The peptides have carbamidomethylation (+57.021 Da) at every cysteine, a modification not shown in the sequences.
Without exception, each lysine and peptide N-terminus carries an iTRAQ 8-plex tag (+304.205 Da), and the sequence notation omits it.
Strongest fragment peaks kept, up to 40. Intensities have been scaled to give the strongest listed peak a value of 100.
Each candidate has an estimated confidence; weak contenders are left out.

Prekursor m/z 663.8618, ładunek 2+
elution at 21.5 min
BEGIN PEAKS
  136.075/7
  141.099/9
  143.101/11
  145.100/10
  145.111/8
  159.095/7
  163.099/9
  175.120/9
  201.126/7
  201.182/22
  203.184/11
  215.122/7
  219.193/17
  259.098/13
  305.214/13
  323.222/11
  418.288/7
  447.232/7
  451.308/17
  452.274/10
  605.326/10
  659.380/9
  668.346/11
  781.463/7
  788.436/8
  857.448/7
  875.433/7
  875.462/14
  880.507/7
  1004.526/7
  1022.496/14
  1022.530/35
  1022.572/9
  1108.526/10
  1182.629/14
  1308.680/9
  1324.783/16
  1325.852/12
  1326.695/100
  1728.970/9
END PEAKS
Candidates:
- FSEIVSAGGR - near certain
Matched intensity: 18% | Cleavages seen: 5 of 9 | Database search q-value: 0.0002
Fragment matches:
BEGIN PEAKS
  136.075/7 "?"
  141.099/9 "?"
  143.101/11 "?"
  145.100/10 "?"
  145.111/8 "?"
  159.095/7 "?"
  163.099/9 "?"
  175.120/9 "y1"
  201.126/7 "?"
  201.182/22 "?"
  203.184/11 "?"
  215.122/7 "?"
  219.193/17 "?"
  259.098/13 "?"
  305.214/13 "tag ion"
  323.222/11 "?"
  418.288/7 "?"
  447.232/7 "y5"
  451.308/17 "?"
  452.274/10 "b1"
  605.326/10 "?"
  659.380/9 "y7"
  668.346/11 "b3"
  781.463/7 "?"
  788.436/8 "y8"
  857.448/7 "y9-18"
  875.433/7 "?"
  875.462/14 "y9"
  880.507/7 "b5"
  1004.526/7 "?"
  1022.496/14 "?"
  1022.530/35 "?"
  1022.572/9 "?"
  1108.526/10 "?"
  1182.629/14 "?"
  1308.680/9 "?"
  1324.783/16 "?"
  1325.852/12 "?"
  1326.695/100 "?"
  1728.970/9 "?"
END PEAKS

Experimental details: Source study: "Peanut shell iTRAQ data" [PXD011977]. Organism: Arachis hypogaea. Recorded for this sample: run type: fraction series; material: shell; extract: high-pH reversed-phase peptide fraction; itraq channels: mixed treatment conditions. The sample was digested using trypsin. The peptides were measured on TripleTOF 5600.